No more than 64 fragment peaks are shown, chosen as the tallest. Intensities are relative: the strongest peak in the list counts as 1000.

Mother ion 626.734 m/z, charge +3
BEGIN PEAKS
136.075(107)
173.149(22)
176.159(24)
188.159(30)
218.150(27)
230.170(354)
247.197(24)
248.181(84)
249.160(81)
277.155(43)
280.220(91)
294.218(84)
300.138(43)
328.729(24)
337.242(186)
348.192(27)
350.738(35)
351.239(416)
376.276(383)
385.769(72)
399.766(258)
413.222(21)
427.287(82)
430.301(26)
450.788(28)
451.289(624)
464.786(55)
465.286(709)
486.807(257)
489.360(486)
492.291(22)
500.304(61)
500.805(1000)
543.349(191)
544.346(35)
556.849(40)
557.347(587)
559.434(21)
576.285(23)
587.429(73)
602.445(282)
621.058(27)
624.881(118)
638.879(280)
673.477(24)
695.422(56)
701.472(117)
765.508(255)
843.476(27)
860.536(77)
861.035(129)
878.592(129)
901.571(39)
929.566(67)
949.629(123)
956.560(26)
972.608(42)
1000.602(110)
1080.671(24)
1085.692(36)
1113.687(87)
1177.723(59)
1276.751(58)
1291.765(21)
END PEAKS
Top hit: [TMT6plex]-K[TMT6plex]NPMALYILK[TMT6plex] (prob. 0.99)
Calculated monoisotopic mass: 1877.1781 Da
Explained intensity: 73%
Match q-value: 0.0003
Measured neutral mass: 1877.180 Da
Stretches of unproven order: none
Peak annotations: imm Y 136.075 | cleaved tag 230.170 | int. LY-28 249.160 | int. LY 277.155 | b1^2 294.218 | int. PMA 300.138 | int. ALY 348.192 | b2^2 351.239 | y1 376.276 | b3^2 399.766 | int. PMAL 413.222 | b4^2 465.286 | y2 489.360 | b5-17^2 492.291 | b5^2 500.805 | b6^2 557.347 | a1 559.434 | int. PMALY 576.285 | b1 587.429 | y3 602.445 | p-17^3 621.058 | b7^2 638.879 | a2 673.477 | b8^2 695.422 | b2 701.472 | y4 765.508 | y5 878.592 | a4 901.571 | b4 929.566 | y6 949.629 | a5 972.608 | b5 1000.602 | y7 1080.671 | a6 1085.692 | b6 1113.687 | y8 1177.723 | b7 1276.751 | y9 1291.765

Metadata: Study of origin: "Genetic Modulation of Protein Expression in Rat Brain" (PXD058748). The sample material stems from Rattus norvegicus. Experimental condition: material: whole brain. The proteins had been digested by trypsin. For these measurements the instrument was Orbitrap Fusion and fragmentation was done by HCD.